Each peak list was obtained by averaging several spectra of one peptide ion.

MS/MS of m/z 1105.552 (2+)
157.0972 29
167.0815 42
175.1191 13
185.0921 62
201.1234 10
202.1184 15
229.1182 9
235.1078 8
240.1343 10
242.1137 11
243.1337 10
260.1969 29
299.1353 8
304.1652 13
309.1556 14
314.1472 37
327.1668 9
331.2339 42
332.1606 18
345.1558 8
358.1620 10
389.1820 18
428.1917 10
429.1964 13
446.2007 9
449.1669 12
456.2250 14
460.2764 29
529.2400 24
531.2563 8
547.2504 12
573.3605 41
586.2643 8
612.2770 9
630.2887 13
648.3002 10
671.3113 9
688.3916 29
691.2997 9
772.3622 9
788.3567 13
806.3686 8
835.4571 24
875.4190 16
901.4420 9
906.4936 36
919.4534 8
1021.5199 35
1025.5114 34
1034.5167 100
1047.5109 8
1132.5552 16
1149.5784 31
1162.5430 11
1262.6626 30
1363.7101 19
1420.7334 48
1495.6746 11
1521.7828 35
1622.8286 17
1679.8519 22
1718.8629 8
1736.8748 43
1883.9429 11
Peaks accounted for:
260.20,y2 +LK
331.23,y3 +A
460.28,y4 +E
573.36,y5 +L
688.39,y6 +D
835.46,y7 +F
906.49,y8 +A
1021.52,y9 +D
1149.58,y10 +Q
1262.66,y11 +L
1363.71,y12 +T
1420.73,y13 +G
1521.78,y14 +T
1622.83,y15 +T
1679.85,y16 +G
1736.87,y17 +G
1883.94,y18 +F
1034.52,y20²⁺ +PS
240.13,b3 +AAP
327.17,b4 +S
531.26,b6 +FG
1132.56,y10-NH3
1718.86,y17-H2O
1025.51,y20-H2O²⁺
309.16,b4-H2O
456.23,b5-H2O
671.31,b8-H2O
772.36,b9-H2O
157.10,internal PS-CO
167.08,internal PS-H2O
185.09,internal PS
201.12,internal DL-CO
229.12,internal DL
235.11,internal SF
243.13,internal LE
314.15,internal PSF-H2O
332.16,internal PSF
358.16,internal DLE
389.18,internal PSFG
429.20,internal DLEA
446.20,internal PSFGG
449.17,internal DAFD
547.25,internal PSFGGT
Peptide call: AAPSFGGTTGTLQDAFDLEALK
Confidence: near certain, 99%
Calculated monoisotopic mass: 2209.0903 Da | Matched intensity: 82% | Bonds covered: 19 of 21 | From protein: Aspartate-semialdehyde dehydrogenase (asd, P0A9Q9) | Location: 43-64 | Order taken from the database: L21-K22

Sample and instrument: Organism: Escherichia coli. Note that fragmentation was by HCD.